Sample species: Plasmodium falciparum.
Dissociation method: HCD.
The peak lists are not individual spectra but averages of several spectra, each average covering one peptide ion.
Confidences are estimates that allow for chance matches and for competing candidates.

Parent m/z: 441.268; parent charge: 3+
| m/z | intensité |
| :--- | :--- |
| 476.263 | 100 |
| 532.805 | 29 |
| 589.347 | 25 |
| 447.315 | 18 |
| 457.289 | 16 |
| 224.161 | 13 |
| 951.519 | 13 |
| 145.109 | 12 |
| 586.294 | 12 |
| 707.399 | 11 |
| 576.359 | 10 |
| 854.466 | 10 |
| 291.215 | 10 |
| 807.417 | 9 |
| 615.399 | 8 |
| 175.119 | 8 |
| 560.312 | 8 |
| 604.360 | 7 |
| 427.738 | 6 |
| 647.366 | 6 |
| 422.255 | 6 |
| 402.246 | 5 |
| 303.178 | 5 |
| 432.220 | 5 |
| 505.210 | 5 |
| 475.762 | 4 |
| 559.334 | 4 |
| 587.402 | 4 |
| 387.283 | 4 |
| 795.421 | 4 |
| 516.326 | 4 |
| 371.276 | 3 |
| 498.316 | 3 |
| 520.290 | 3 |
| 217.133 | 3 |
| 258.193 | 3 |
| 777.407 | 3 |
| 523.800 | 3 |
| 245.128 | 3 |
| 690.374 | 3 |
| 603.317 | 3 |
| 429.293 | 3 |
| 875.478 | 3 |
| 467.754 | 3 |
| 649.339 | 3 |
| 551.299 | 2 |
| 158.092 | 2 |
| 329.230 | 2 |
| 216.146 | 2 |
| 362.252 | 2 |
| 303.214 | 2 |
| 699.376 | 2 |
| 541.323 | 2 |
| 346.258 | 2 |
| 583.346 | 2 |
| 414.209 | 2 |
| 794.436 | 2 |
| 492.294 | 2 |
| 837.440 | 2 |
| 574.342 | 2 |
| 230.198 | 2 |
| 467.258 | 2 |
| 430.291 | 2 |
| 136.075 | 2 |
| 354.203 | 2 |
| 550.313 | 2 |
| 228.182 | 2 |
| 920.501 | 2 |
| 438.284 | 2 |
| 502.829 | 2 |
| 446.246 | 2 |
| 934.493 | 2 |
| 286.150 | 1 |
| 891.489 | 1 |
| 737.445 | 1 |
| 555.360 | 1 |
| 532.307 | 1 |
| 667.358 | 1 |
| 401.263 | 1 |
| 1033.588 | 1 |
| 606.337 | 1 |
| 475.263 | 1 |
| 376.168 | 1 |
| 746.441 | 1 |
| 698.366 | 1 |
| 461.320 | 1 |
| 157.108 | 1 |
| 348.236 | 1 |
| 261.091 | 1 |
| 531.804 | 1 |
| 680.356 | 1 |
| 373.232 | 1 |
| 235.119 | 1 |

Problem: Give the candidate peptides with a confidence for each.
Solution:
* [+144.1021]-LLPFMEK[+144.1021]R (secure)

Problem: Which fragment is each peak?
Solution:
  175.119 y1 +R
  447.315 y2 +K[+144.1021]
  224.161 y2++
  576.359 y3 +E
  707.399 y4 +M
  354.203 y4++
  854.466 y5 +F
  427.738 y5++
  951.519 y6 +P
  476.263 y6++
  532.805 y7++ +L
  258.193 b1 +[+144.1021]-L
  371.276 b2 +L
  615.399 b4 +PF
  746.441 b5 +M
  875.478 b6 +E
  574.342 b7++ +K[+144.1021]
  157.108 y1-H2O
  158.092 y1-NH3
  430.291 y2-NH3
  559.334 y3-NH3
  690.374 y4-NH3
  837.440 y5-NH3
  934.493 y6-NH3
  467.258 y6-H2O++
  467.754 y6-NH3++
  523.800 y7-H2O++
  230.198 a1
  587.402 a4
  217.133 PF-CO internal
  245.128 PF internal
  261.091 ME internal
  376.168 PFM internal
  402.246 EK[+144.1021] internal
  505.210 PFME internal
  680.356 FMEK[+144.1021] internal
  777.407 PFMEK[+144.1021] internal
  145.109 whole tag